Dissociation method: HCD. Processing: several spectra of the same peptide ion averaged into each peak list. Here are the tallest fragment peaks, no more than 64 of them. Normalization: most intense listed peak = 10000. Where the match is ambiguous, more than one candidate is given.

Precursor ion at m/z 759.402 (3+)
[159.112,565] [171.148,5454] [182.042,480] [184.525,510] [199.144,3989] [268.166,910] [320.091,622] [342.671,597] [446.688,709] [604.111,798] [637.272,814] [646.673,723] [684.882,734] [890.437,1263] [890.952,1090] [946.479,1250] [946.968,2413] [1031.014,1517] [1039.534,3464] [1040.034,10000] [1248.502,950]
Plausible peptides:
- VVSVLTVLH(ox)QDW(ox)LNGKEYK(ox), 60%
Interpreted peaks: 171.148 is a2, 199.144 is b2, 1039.534 is y17^2, 946.968 is y15^2+i, 1031.014 is y17-17^2, 946.479 is y15^2, 268.166 is b3-18